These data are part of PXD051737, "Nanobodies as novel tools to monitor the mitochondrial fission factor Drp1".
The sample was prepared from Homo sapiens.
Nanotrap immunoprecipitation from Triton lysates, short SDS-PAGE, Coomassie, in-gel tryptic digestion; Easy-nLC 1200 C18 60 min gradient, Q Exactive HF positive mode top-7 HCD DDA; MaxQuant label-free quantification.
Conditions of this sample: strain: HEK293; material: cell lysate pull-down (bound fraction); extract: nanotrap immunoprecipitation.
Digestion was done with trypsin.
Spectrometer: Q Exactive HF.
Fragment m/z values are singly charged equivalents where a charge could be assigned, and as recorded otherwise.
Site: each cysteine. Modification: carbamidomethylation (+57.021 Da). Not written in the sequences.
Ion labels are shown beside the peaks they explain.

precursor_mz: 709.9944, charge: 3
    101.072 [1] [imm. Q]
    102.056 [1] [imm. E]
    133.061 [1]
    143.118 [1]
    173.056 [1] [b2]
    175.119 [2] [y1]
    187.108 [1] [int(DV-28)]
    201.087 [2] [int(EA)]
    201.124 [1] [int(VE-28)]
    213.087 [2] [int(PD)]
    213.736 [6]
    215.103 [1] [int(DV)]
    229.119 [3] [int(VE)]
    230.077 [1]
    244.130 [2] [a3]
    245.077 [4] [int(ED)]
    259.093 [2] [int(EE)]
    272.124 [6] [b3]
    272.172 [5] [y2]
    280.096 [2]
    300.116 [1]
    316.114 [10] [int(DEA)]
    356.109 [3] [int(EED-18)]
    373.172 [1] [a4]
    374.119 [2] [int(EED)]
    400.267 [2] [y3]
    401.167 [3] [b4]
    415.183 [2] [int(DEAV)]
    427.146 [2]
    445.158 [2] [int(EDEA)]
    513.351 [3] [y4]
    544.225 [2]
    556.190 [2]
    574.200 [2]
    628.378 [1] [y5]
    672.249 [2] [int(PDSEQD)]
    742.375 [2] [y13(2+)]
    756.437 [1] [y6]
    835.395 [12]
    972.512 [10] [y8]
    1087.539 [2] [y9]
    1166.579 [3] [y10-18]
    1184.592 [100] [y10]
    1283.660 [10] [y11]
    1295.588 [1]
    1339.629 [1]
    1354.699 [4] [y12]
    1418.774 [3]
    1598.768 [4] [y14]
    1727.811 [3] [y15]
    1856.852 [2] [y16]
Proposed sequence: GDVEEDEAVPDSEQDIKPR
Match probability: 99%
Molecular formula: C87H138N24O38
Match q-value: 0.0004
Source protein: Transportin-2 (TNPO2, O14787)
Location: 318-336
Protein's organism: Homo sapiens
Order not shown by the fragments: G1-D2, S12-E13